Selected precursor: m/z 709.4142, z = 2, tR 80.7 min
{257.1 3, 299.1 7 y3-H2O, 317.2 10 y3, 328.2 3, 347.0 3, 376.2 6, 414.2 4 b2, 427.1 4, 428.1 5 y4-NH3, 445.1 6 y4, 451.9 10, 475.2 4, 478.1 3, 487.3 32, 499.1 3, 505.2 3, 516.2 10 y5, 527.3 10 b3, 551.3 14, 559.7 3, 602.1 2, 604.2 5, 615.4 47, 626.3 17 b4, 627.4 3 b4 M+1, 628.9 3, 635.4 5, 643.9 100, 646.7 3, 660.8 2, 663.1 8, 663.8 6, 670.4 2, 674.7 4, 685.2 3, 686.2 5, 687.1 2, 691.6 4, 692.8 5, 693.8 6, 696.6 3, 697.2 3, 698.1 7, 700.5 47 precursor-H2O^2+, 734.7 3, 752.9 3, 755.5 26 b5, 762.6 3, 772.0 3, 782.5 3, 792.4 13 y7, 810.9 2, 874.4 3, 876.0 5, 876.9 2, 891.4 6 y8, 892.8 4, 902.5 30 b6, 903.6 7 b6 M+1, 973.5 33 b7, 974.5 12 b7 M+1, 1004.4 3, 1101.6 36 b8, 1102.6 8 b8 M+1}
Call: [TMT6plex]-AIIVEFAQQGL
Match probability: 99%
Competing matches: nothing close
Mods: a TMT 6/10/11-plex tag on the N-terminus
Molecular formula: C63[13C]4H109N14[15N]O18
Theoretical neutral mass: 1416.8180 Da
Backbone bonds with an ion: 7 of 10
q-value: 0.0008
Peptide ends: one end was not made by the enzyme

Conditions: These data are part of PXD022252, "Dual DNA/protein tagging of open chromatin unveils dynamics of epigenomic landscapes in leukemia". The sample was obtained from Homo sapiens. Sample conditions: material: nuclear lysate; extract: streptavidin enrichment of biotin-tagged chromatin proteins. enzyme=trypsin. Fragmentation by CID; spectra measured on LTQ Orbitrap. Expect fragment mass errors of up to 0.5 m/z.